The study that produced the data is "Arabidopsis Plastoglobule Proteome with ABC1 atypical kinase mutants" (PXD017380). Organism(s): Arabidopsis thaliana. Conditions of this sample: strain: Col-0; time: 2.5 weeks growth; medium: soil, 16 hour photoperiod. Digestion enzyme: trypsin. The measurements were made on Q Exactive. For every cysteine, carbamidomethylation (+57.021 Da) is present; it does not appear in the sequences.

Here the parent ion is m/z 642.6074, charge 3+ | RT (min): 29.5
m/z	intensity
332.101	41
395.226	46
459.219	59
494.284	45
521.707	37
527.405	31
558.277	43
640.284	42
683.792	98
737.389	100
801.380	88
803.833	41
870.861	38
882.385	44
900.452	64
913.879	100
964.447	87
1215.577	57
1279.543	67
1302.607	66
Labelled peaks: 459.219 -> y3 | 558.277 -> y4 | 801.380 -> y6 | 964.447 -> y7 | 1279.543 -> y10 | 640.284 -> y10++ | 683.792 -> y11++ | 913.879 -> y15++ | 494.284 -> y4-CH4SO | 900.452 -> y7-CH4SO | 803.833 -> y13-H2O++
Potential peptides:
1) VSDEESGEEYGWVHM[Oxidation]R [fairly confident]
PTMs: oxidation on M15
Molecular formula: C81H116N22O31S
Theoretical neutral mass: 1924.7898 Da
Mass error: +5.5 ppm
Bond coverage: 7 of 15
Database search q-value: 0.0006
Order not fixed by the main ion series: S2-E5, G7-E9, G11-W12, H14-R16